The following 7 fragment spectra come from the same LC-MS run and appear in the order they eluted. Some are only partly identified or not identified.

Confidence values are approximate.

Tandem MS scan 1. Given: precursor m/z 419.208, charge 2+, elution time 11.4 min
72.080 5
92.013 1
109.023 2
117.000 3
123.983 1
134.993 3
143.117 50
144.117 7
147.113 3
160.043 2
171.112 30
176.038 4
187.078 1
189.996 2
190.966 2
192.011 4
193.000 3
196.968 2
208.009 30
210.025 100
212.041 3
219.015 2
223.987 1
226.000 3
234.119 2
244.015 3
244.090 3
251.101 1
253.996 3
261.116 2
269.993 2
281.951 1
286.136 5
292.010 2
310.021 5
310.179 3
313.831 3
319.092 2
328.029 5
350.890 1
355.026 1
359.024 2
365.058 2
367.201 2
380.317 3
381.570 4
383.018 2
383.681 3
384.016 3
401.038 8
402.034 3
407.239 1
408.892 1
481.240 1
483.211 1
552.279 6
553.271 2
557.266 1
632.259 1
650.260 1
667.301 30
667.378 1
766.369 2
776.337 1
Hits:
* AVDAGNYK (confident, 99%)
Source protein: Nitrous-oxide reductase (nosZ, I3R9L6); Residues: 323-330
Peak annotations:
72.080 5 V immonium
92.013 1 ?
109.023 2 ?
117.000 3 ?
123.983 1 ?
134.993 3 ?
143.117 50 a2
144.117 7 ?
147.113 3 y1
160.043 2 ?
171.112 30 b2
176.038 4 ?
187.078 1 ?
189.996 2 ?
190.966 2 ?
192.011 4 ?
193.000 3 ?
196.968 2 ?
208.009 30 ?
210.025 100 ?
212.041 3 ?
219.015 2 ?
223.987 1 ?
226.000 3 ?
234.119 2 ?
244.015 3 ?
244.090 3 int DAG
251.101 1 ?
253.996 3 ?
261.116 2 ?
269.993 2 ?
281.951 1 ?
286.136 5 b3
292.010 2 ?
310.021 5 ?
310.179 3 y2
313.831 3 ?
319.092 2 ?
328.029 5 ?
350.890 1 ?
355.026 1 ?
359.024 2 ?
365.058 2 ?
367.201 2 ?
380.317 3 ?
381.570 4 ?
383.018 2 ?
383.681 3 ?
384.016 3 ?
401.038 8 ?
402.034 3 ?
407.239 1 ?
408.892 1 ?
481.240 1 y4
483.211 1 ?
552.279 6 y5
553.271 2 ?
557.266 1 ?
632.259 1 ?
650.260 1 ?
667.301 30 y6
667.378 1 ?
766.369 2 y7
776.337 1 ?

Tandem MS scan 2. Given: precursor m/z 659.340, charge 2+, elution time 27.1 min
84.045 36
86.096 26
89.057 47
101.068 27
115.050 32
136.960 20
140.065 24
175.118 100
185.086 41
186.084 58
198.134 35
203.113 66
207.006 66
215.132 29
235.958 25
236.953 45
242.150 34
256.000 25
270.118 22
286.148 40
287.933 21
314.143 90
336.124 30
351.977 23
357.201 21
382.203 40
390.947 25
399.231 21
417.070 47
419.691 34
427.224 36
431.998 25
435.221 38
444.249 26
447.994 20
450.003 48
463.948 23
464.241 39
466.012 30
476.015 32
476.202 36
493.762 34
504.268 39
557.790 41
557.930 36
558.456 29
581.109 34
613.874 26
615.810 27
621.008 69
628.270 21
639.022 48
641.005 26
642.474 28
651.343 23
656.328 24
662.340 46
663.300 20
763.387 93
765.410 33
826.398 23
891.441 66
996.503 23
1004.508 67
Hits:
* AGGQIQTGTSIER (confident, 99%)
Source protein: Uncharacterized protein (HFX_0293, I3R1C2); Residues: 84-96
Peak annotations:
84.045 36 E-18 immonium
86.096 26 L/I immonium
89.057 47 ?
101.068 27 ?
115.050 32 ?
136.960 20 ?
140.065 24 ?
175.118 100 y1
185.086 41 ?
186.084 58 b3
198.134 35 ?
203.113 66 ?
207.006 66 ?
215.132 29 ?
235.958 25 ?
236.953 45 ?
242.150 34 ?
256.000 25 ?
270.118 22 ?
286.148 40 y2-18
287.933 21 ?
314.143 90 b4
336.124 30 ?
351.977 23 ?
357.201 21 ?
382.203 40 y7^2
390.947 25 ?
399.231 21 y3-18
417.070 47 ?
419.691 34 ?
427.224 36 b5
431.998 25 ?
435.221 38 ?
444.249 26 ?
447.994 20 ?
450.003 48 ?
463.948 23 ?
464.241 39 ?
466.012 30 ?
476.015 32 ?
476.202 36 ?
493.762 34 y9-18^2
504.268 39 y4
557.790 41 y10-18^2
557.930 36 ?
558.456 29 ?
581.109 34 ?
613.874 26 ?
615.810 27 ?
621.008 69 ?
628.270 21 ?
639.022 48 ?
641.005 26 ?
642.474 28 ?
651.343 23 ?
656.328 24 b7
662.340 46 y6
663.300 20 ?
763.387 93 y7
765.410 33 ?
826.398 23 ?
891.441 66 y8
996.503 23 b11-18
1004.508 67 ?

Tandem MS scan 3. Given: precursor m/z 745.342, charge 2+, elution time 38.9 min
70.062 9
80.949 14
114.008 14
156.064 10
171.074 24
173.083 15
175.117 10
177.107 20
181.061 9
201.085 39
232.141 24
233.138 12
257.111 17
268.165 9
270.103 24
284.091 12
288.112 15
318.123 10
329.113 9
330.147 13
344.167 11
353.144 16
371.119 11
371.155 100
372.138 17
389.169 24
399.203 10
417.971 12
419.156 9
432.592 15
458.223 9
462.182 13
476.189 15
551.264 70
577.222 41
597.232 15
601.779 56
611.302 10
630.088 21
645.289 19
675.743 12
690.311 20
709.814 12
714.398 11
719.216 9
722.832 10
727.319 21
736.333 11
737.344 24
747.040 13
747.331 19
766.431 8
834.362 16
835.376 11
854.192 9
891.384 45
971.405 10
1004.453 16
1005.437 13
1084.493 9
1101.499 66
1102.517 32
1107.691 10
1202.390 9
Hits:
* AESTPLGSGIDDDGR (confident, 99%)
Source protein: Aldehyde dehydrogenase (aldY5, I3RB84); Residues: 311-325
Peak annotations:
70.062 9 P immonium
80.949 14 ?
114.008 14 ?
156.064 10 ?
171.074 24 ?
173.083 15 ?
175.117 10 y1
177.107 20 ?
181.061 9 ?
201.085 39 b2
232.141 24 y2
233.138 12 ?
257.111 17 ?
268.165 9 int PLG
270.103 24 b3-18
284.091 12 ?
288.112 15 ?
318.123 10 ?
329.113 9 ?
330.147 13 y3-17
344.167 11 ?
353.144 16 ?
371.119 11 ?
371.155 100 b4-18
372.138 17 ?
389.169 24 b4
399.203 10 ?
417.971 12 ?
419.156 9 ?
432.592 15 ?
458.223 9 ?
462.182 13 ?
476.189 15 ?
551.264 70 y11^2
577.222 41 y5
597.232 15 ?
601.779 56 y12^2
611.302 10 ?
630.088 21 ?
645.289 19 ?
675.743 12 ?
690.311 20 y6
709.814 12 y14^2
714.398 11 ?
719.216 9 ?
722.832 10 ?
727.319 21 ?
736.333 11 precursor-18^2
737.344 24 ?
747.040 13 ?
747.331 19 y7
766.431 8 ?
834.362 16 y8
835.376 11 ?
854.192 9 ?
891.384 45 y9
971.405 10 ?
1004.453 16 y10
1005.437 13 ?
1084.493 9 y11-17
1101.499 66 y11
1102.517 32 ?
1107.691 10 ?
1202.390 9 ?

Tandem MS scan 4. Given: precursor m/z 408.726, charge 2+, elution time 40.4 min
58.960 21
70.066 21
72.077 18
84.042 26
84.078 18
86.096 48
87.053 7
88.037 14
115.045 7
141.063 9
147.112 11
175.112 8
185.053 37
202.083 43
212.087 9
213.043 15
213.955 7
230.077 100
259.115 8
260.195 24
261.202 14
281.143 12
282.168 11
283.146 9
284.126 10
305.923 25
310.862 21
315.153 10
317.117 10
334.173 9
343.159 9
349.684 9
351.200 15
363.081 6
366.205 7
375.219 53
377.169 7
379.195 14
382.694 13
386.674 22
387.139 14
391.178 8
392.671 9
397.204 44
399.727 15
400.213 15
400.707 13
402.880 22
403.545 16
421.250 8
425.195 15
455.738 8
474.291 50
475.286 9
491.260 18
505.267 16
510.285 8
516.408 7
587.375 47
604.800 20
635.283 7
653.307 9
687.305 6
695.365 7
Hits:
* DNLVDLK (probable, 95%)
Source protein: 2-oxoacid ferredoxin oxidoreductase (korB, I3R2X2); Residues: 216-222
Peak annotations:
58.960 21 ?
70.066 21 ?
72.077 18 ?
84.042 26 ?
84.078 18 ?
86.096 48 L/I immonium
87.053 7 N immonium
88.037 14 ?
115.045 7 ?
141.063 9 ?
147.112 11 y1
175.112 8 ?
185.053 37 ?
202.083 43 a2
212.087 9 ?
213.043 15 ?
213.955 7 ?
230.077 100 b2
259.115 8 ?
260.195 24 y2
261.202 14 ?
281.143 12 ?
282.168 11 ?
283.146 9 ?
284.126 10 ?
305.923 25 ?
310.862 21 ?
315.153 10 ?
317.117 10 ?
334.173 9 ?
343.159 9 b3
349.684 9 ?
351.200 15 ?
363.081 6 ?
366.205 7 ?
375.219 53 y3
377.169 7 ?
379.195 14 ?
382.694 13 ?
386.674 22 ?
387.139 14 ?
391.178 8 ?
392.671 9 ?
397.204 44 ?
399.727 15 precursor-18^2
400.213 15 precursor-17^2
400.707 13 ?
402.880 22 ?
403.545 16 ?
421.250 8 ?
425.195 15 b4-17
455.738 8 ?
474.291 50 y4
475.286 9 ?
491.260 18 ?
505.267 16 ?
510.285 8 ?
516.408 7 ?
587.375 47 y5
604.800 20 ?
635.283 7 ?
653.307 9 b6-17
687.305 6 ?
695.365 7 ?

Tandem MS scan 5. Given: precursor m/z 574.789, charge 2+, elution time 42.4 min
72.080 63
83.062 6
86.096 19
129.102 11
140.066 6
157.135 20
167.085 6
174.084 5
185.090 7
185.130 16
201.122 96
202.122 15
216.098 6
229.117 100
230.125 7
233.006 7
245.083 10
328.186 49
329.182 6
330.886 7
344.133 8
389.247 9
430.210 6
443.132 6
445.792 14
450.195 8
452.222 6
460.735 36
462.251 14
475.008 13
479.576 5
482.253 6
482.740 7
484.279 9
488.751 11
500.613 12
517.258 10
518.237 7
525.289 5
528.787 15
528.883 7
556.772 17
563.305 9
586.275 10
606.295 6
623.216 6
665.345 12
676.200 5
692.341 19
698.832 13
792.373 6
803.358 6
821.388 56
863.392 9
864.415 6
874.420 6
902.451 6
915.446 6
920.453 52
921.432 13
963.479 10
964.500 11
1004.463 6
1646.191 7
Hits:
* DLVEETDLSK (confident, 99%)
Source protein: MarR family regulator (HFX_6413, I3RBC2); Residues: 143-152
Peak annotations:
72.080 63 V immonium
83.062 6 ?
86.096 19 L/I immonium
129.102 11 y1-18
140.066 6 ?
157.135 20 ?
167.085 6 ?
174.084 5 ?
185.090 7 ?
185.130 16 ?
201.122 96 a2
202.122 15 ?
216.098 6 ?
229.117 100 b2
230.125 7 ?
233.006 7 ?
245.083 10 ?
328.186 49 b3
329.182 6 ?
330.886 7 ?
344.133 8 ?
389.247 9 ?
430.210 6 ?
443.132 6 ?
445.792 14 ?
450.195 8 ?
452.222 6 y8-17^2
460.735 36 y8^2
462.251 14 y4
475.008 13 ?
479.576 5 ?
482.253 6 ?
482.740 7 ?
484.279 9 ?
488.751 11 ?
500.613 12 ?
517.258 10 ?
518.237 7 ?
525.289 5 ?
528.787 15 ?
528.883 7 ?
556.772 17 ?
563.305 9 y5
586.275 10 b5
606.295 6 ?
623.216 6 ?
665.345 12 ?
676.200 5 ?
692.341 19 y6
698.832 13 ?
792.373 6 ?
803.358 6 ?
821.388 56 y7
863.392 9 ?
864.415 6 ?
874.420 6 ?
902.451 6 y8-18
915.446 6 b8
920.453 52 y8
921.432 13 ?
963.479 10 ?
964.500 11 ?
1004.463 6 ?
1646.191 7 ?

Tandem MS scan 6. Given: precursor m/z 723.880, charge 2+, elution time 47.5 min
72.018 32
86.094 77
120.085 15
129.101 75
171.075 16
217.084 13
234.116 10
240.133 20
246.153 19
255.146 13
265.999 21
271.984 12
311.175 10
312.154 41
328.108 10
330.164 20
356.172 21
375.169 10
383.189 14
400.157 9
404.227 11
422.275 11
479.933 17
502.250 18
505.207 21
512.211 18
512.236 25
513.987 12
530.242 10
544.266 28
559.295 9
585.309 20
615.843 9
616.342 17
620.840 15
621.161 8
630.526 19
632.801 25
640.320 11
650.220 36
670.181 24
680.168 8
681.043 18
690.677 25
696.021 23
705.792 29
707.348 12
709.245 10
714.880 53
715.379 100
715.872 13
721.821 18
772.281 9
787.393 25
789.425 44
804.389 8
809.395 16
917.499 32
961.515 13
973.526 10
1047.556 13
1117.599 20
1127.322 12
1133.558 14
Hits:
* ESLAEKPVAEFAR (probable, 90%)
Source protein: Phosphate ABC transporter periplasmic substrate-binding protein (pstS2, I3R759); Residues: 291-303
Peak annotations:
72.018 32 ?
86.094 77 L/I immonium
120.085 15 ?
129.101 75 ?
171.075 16 ?
217.084 13 b2
234.116 10 ?
240.133 20 ?
246.153 19 y2
255.146 13 ?
265.999 21 ?
271.984 12 ?
311.175 10 ?
312.154 41 b3-18
328.108 10 ?
330.164 20 b3
356.172 21 ?
375.169 10 ?
383.189 14 b4-18
400.157 9 ?
404.227 11 ?
422.275 11 ?
479.933 17 ?
502.250 18 a5
505.207 21 ?
512.211 18 ?
512.236 25 b5-18
513.987 12 ?
530.242 10 b5
544.266 28 ?
559.295 9 y10^2
585.309 20 ?
615.843 9 y11^2
616.342 17 ?
620.840 15 ?
621.161 8 ?
630.526 19 ?
632.801 25 ?
640.320 11 b6-18
650.220 36 ?
670.181 24 ?
680.168 8 ?
681.043 18 ?
690.677 25 ?
696.021 23 ?
705.792 29 ?
707.348 12 ?
709.245 10 ?
714.880 53 precursor-18^2
715.379 100 precursor-17^2
715.872 13 ?
721.821 18 ?
772.281 9 ?
787.393 25 ?
789.425 44 y7
804.389 8 ?
809.395 16 ?
917.499 32 y8
961.515 13 ?
973.526 10 ?
1047.556 13 ?
1117.599 20 y10
1127.322 12 ?
1133.558 14 ?

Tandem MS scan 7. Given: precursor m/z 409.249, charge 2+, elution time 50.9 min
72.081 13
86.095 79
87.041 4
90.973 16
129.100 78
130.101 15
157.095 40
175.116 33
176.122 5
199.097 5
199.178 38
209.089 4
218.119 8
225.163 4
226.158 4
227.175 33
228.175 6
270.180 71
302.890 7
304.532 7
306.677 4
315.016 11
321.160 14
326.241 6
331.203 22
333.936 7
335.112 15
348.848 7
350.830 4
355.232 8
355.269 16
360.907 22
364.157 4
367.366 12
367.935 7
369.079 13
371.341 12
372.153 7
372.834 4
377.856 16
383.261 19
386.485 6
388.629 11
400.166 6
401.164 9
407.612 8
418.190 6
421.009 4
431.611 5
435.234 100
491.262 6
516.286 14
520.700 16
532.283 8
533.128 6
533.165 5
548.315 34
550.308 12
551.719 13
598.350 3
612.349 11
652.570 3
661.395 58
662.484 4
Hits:
* GVLIPYR (likely, 80%)
Peak annotations:
72.081 13 V immonium
86.095 79 L/I immonium
87.041 4 ?
90.973 16 ?
129.100 78 a2
130.101 15 ?
157.095 40 b2
175.116 33 y1
176.122 5 ?
199.097 5 ?
199.178 38 int LI-28
209.089 4 ?
218.119 8 ?
225.163 4 ?
226.158 4 ?
227.175 33 int LI
228.175 6 ?
270.180 71 b3
302.890 7 ?
304.532 7 ?
306.677 4 ?
315.016 11 ?
321.160 14 y2-17
326.241 6 int VLI
331.203 22 y5^2
333.936 7 ?
335.112 15 ?
348.848 7 ?
350.830 4 ?
355.232 8 ?
355.269 16 a4
360.907 22 ?
364.157 4 ?
367.366 12 ?
367.935 7 ?
369.079 13 ?
371.341 12 ?
372.153 7 ?
372.834 4 ?
377.856 16 ?
383.261 19 b4
386.485 6 ?
388.629 11 ?
400.166 6 ?
401.164 9 ?
407.612 8 ?
418.190 6 ?
421.009 4 ?
431.611 5 ?
435.234 100 y3
491.262 6 ?
516.286 14 ?
520.700 16 ?
532.283 8 ?
533.128 6 ?
533.165 5 ?
548.315 34 y4
550.308 12 ?
551.719 13 ?
598.350 3 ?
612.349 11 ?
652.570 3 ?
661.395 58 y5
662.484 4 ?

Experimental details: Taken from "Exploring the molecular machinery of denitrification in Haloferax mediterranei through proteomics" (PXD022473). Organism(s): Haloferax mediterranei ATCC 33500. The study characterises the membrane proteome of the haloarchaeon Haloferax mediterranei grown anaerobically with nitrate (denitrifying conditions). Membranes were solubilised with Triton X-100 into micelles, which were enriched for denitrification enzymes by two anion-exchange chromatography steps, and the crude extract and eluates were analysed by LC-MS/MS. Protein digestion was performed with trypsin. These are CID spectra.